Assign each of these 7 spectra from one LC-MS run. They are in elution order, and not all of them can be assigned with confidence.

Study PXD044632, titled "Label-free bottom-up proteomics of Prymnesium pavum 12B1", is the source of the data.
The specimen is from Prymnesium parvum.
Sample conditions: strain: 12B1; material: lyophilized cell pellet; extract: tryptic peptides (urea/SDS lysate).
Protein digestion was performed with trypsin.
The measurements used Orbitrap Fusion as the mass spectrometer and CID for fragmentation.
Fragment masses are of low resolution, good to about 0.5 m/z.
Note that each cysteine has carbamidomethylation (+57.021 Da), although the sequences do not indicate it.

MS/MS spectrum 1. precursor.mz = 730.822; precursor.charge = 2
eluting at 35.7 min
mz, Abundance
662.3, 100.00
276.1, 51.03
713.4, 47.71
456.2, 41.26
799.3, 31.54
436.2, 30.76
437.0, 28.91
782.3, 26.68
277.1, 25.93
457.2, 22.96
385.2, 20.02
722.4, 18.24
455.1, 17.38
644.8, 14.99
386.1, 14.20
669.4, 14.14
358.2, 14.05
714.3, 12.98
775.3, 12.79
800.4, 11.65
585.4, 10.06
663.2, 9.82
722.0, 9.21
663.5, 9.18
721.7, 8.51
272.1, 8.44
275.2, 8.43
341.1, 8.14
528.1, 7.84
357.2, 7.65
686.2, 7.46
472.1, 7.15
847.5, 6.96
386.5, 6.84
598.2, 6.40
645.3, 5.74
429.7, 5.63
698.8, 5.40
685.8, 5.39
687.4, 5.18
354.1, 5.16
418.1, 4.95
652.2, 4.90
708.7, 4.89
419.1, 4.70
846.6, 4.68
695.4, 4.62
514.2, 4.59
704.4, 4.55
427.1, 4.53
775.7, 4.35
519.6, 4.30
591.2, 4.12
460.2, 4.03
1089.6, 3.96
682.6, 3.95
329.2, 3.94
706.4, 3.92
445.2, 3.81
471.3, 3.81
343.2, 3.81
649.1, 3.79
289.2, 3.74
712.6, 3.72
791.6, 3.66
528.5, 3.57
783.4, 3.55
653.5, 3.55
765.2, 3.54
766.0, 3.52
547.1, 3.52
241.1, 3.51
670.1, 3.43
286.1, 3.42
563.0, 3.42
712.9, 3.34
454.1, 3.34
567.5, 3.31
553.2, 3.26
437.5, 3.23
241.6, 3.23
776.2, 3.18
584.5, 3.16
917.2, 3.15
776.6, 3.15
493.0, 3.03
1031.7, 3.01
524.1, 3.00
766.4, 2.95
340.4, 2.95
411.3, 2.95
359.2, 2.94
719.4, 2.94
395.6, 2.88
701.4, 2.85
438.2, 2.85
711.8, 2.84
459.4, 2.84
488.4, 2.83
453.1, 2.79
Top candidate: AGNENEALPTCER
Est. probability: 75%
Neutral mass: 1459.629 Da
Fragment assignments:
- 286.1: y2-H2O
- 354.1: b4-H2O
- 598.2: b6-NH3
- 662.3: y5
- 663.2: y5 isotope
- 686.2: b7
- 722.0: p-H2O++
- 775.3: y6
- 782.3: b8-NH3
- 783.4: b8-NH3 isotope
- 799.3: b8
- 800.4: b8 isotope
- 1089.6: y9

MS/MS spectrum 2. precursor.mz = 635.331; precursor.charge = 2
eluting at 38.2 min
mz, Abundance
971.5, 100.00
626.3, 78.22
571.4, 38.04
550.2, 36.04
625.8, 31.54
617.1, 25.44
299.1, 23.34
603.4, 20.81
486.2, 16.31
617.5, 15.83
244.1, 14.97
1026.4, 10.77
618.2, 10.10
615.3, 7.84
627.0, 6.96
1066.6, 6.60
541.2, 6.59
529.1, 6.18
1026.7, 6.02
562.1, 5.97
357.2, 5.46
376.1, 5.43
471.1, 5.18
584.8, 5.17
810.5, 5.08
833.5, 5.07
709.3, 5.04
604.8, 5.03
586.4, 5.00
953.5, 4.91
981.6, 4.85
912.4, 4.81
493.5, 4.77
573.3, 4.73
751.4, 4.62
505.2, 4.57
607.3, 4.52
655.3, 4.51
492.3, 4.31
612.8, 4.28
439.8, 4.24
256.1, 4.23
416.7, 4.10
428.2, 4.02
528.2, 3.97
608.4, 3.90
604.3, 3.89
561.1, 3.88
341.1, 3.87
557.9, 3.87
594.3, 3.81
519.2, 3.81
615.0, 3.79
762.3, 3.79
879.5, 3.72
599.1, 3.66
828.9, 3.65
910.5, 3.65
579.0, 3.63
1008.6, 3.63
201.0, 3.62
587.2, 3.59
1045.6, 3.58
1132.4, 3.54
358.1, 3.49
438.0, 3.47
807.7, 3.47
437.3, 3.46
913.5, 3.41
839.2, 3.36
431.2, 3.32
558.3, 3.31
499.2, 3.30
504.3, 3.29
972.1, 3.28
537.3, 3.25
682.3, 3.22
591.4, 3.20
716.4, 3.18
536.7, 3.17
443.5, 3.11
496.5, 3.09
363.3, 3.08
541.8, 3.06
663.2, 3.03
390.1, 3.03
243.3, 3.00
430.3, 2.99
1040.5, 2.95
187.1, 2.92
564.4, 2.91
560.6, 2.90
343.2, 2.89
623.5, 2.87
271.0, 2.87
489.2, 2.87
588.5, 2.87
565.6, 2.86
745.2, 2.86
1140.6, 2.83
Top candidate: AVQPGTQCALPK
Est. probability: 90%
Molecular formula: C54H92N16O17S | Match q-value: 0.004 | Neutral mass: 1268.647 Da | Order not fixed by the main ion series: A1-V2, P4-Q7, P11-K12
Fragment assignments:
- 244.1: y2
- 299.1: b3
- 357.2: y3
- 428.2: y4
- 486.2: y9++
- 537.3: b6-NH3
- 550.2: y10++
- 626.3: p-H2O++
- 682.3: b7
- 953.5: y9-H2O
- 971.5: y9
- 1026.4: b10

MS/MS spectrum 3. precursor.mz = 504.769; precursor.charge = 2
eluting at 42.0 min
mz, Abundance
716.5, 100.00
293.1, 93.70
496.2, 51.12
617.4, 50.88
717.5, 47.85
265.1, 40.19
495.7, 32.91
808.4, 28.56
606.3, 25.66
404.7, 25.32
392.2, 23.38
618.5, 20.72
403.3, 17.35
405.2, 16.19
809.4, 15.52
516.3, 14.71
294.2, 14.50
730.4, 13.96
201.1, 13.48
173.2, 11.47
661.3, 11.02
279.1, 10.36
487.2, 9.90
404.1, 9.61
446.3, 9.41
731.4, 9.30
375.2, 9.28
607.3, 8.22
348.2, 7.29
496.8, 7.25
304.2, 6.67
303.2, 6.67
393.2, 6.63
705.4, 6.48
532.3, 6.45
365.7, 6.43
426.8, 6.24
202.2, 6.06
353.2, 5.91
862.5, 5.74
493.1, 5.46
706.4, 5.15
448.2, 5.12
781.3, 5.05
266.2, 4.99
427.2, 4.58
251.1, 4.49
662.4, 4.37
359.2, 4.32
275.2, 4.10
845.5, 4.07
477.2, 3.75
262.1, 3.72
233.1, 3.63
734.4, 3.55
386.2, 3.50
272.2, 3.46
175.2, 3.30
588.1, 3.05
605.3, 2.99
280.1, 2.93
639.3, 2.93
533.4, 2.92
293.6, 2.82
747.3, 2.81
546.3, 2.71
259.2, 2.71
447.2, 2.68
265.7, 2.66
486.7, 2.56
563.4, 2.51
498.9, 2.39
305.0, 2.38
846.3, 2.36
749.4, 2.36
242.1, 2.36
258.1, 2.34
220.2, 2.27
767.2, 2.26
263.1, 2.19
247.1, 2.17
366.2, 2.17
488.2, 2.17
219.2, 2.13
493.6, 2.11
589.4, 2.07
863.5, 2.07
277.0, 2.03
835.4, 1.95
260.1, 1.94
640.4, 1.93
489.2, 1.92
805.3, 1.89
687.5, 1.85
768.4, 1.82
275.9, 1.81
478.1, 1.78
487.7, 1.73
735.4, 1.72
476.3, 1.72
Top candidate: AEYGAIEKK
Est. probability: 60%
Other candidates: IESYLVER (10%)
Neutral mass: 1007.523 Da
Fragment assignments (best match):
- 173.2: a2
- 201.1: b2
- 275.2: y2
- 386.2: y3-H2O
- 403.3: b4-H2O
- 404.7: y7++
- 496.2: p-H2O++
- 605.3: b6
- 734.4: b7
- 735.4: b7 isotope
- 808.4: y7
- 809.4: y7 isotope
- 862.5: b8
- 863.5: b8 isotope

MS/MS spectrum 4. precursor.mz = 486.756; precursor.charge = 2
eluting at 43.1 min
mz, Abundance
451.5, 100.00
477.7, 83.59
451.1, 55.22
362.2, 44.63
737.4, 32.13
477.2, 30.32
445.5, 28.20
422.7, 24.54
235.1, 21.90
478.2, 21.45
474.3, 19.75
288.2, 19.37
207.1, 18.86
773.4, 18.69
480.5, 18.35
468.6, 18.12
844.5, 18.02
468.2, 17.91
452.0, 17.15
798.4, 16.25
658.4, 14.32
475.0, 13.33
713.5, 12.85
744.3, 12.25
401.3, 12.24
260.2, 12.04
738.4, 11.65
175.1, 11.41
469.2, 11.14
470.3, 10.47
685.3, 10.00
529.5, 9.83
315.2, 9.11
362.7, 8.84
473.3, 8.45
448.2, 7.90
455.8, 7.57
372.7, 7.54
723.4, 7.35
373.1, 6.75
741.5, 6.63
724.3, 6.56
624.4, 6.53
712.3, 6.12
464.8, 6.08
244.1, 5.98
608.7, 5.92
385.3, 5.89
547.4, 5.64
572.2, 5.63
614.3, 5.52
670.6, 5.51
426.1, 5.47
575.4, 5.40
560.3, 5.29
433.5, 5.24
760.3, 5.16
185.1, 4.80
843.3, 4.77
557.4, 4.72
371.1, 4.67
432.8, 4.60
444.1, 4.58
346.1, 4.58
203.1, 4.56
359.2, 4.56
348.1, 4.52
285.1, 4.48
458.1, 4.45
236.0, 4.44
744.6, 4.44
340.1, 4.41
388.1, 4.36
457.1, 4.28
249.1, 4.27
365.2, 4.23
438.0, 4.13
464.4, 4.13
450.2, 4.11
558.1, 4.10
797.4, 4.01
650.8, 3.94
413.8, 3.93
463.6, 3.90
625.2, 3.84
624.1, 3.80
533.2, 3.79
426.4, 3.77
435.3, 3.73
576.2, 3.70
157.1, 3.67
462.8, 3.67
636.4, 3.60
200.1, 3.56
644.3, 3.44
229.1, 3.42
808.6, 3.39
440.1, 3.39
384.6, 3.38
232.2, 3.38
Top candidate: GAADEQLLR
Est. probability: 99%
Molecular formula: C40H69N13O15 | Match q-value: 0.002 | Neutral mass: 971.497 Da | Order not fixed by the main ion series: G1-A2
Fragment assignments:
- 175.1: y1
- 200.1: b3
- 288.2: y2
- 315.2: b4
- 401.3: y3
- 422.7: y7++
- 444.1: b5
- 477.7: p-H2O++
- 529.5: y4
- 572.2: b6
- 658.4: y5
- 685.3: b7
- 773.4: y6
- 798.4: b8
- 844.5: y7

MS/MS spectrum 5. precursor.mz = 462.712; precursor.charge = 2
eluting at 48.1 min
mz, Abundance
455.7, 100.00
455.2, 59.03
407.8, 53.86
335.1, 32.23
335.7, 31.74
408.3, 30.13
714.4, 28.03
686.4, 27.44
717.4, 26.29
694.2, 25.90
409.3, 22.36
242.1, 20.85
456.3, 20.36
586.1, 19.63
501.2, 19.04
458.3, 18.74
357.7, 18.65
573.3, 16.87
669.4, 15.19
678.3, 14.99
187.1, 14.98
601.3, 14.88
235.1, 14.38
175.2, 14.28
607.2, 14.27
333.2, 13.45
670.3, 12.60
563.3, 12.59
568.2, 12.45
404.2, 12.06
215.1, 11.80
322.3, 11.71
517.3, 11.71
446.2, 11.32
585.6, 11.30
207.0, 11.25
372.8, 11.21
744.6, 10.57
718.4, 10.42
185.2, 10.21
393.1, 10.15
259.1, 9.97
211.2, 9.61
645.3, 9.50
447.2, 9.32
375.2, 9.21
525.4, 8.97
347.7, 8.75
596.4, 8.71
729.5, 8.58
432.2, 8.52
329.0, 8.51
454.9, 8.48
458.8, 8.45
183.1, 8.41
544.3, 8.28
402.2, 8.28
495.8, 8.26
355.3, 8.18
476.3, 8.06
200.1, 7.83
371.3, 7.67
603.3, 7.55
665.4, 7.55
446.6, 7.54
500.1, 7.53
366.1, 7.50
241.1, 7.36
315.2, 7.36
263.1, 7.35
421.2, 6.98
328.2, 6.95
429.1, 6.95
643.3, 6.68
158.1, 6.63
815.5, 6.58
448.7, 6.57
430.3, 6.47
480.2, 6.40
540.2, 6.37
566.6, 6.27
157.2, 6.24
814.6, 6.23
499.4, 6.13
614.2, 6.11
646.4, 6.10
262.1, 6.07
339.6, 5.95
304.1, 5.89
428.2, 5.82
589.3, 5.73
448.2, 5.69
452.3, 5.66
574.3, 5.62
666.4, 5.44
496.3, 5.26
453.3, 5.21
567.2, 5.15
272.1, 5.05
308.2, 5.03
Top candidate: no peptide assigned
Neutral mass: 923.409 Da

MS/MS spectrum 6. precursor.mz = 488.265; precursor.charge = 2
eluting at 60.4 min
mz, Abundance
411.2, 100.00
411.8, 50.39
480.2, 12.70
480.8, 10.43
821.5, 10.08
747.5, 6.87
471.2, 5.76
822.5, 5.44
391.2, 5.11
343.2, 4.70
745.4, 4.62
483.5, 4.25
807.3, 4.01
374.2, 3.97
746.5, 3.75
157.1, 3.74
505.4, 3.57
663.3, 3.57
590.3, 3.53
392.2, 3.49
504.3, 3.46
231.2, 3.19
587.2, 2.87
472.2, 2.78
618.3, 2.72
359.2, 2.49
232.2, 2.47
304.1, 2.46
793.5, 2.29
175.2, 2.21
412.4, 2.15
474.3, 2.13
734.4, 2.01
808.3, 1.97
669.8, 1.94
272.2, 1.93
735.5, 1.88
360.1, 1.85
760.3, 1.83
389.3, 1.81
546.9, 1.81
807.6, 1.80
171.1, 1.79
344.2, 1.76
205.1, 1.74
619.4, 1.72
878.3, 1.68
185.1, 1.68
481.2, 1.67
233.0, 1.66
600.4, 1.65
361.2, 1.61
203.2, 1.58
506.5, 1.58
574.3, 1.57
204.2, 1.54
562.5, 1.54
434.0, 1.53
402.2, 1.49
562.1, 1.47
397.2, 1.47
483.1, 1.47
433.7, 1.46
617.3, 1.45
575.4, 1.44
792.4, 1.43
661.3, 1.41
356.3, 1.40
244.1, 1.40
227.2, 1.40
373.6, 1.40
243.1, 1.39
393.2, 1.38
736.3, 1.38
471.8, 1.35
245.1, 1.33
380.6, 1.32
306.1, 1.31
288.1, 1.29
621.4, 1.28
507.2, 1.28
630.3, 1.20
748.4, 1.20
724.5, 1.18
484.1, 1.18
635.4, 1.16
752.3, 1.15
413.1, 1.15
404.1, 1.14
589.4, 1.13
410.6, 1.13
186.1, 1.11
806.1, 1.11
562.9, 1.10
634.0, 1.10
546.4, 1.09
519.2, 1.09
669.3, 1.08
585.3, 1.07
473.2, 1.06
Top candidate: VMQLLSER
Est. probability: 70%
Neutral mass: 974.515 Da
Fragment assignments:
- 157.1: y1-H2O
- 175.2: y1
- 231.2: b2
- 304.1: y2
- 359.2: b3
- 374.2: y3-NH3
- 391.2: y3
- 472.2: b4
- 473.2: b4 isotope
- 480.2: p-NH3++
- 504.3: y4
- 745.4: y6

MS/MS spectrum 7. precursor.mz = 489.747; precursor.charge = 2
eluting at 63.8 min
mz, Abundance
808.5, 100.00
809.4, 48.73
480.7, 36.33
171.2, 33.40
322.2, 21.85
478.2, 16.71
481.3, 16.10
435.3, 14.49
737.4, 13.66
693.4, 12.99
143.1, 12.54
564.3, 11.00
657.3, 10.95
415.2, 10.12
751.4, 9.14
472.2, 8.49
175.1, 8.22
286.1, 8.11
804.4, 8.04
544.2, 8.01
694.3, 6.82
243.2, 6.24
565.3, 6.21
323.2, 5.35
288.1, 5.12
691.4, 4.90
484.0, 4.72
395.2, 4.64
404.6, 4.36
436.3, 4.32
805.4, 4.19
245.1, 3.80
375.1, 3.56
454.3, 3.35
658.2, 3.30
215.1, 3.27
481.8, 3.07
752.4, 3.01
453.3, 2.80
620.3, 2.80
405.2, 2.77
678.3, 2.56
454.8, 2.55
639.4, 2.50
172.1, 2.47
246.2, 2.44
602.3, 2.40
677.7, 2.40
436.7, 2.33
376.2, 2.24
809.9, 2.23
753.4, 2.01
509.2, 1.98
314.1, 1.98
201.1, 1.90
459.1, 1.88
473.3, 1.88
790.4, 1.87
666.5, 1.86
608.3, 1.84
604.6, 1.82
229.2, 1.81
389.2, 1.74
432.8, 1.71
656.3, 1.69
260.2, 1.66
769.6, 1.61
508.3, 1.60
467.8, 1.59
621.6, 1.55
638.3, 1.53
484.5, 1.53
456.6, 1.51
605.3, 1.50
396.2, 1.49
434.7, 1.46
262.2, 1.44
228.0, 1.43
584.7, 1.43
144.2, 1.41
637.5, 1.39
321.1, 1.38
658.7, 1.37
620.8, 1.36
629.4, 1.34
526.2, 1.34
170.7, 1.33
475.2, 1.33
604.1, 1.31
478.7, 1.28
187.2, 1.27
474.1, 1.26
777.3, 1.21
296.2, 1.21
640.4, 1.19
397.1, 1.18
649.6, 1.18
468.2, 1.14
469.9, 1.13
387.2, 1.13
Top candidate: AVDEELFR
Est. probability: 95%
Molecular formula: C43H67N11O15 | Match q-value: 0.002 | Neutral mass: 977.479 Da | Order not fixed by the main ion series: none
Fragment assignments:
- 143.1: a2
- 171.2: b2
- 175.1: y1
- 286.1: b3
- 322.2: y2
- 415.2: b4
- 435.3: y3
- 436.3: y3 isotope
- 454.3: y7++
- 480.7: p-H2O++
- 544.2: b5
- 564.3: y4
- 639.4: b6-H2O
- 640.4: b6-H2O isotope
- 657.3: b6
- 658.2: b6 isotope
- 693.4: y5
- 694.3: y5 isotope
- 804.4: b7
- 805.4: b7 isotope
- 808.5: y6
- 809.4: y6 isotope